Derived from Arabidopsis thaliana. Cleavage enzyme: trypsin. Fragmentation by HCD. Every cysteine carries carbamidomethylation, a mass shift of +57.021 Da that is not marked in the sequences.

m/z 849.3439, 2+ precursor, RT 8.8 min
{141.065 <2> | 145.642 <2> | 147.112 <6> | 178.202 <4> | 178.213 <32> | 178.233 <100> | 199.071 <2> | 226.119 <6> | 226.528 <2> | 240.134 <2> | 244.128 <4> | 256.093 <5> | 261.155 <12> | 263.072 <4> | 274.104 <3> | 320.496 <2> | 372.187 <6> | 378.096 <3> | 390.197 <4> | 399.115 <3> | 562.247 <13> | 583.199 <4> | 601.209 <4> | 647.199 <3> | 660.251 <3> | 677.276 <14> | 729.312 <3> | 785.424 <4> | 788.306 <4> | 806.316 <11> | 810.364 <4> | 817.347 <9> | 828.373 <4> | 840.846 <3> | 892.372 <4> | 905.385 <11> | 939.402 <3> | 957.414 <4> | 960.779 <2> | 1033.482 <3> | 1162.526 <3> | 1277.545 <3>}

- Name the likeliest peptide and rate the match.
  * GTDM(ox)DEKVEN(deam)GDENK (99%)

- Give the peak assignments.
  141.065 (b2-18), 147.112 (y1), 244.128 (y2-17), 256.093 (b3-18), 261.155 (y2), 274.104 (b3), 372.187 (y3-18), 378.096 (DM(ox)D internal), 390.197 (y3), 562.247 (y5), 601.209 (b6-64), 647.199 (b6-18), 660.251 (y6-17), 677.276 (y6), 788.306 (y7-18), 806.316 (y7), 817.347 (precursor-64^2), 828.373 (b8-64), 892.372 (b8), 905.385 (y8), 957.414 (b9-64), 1033.482 (y9), 1162.526 (y10), 1277.545 (y11)

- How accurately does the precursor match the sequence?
  Expected m/z 849.3440; deviation -0.1 ppm.

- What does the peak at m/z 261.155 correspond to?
  m/z 261.155 is assigned as y2, that is, the last 2 residues (NK), charge 1+.

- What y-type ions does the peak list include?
  y1, y2, y3, y5, y6, y7, y8, y9, y10 and y11.

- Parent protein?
  DEK domain-containing chromatin-associated protein 3 (DEK3, Q9SUA1), residues 193 to 207 (shared; other genes: 4).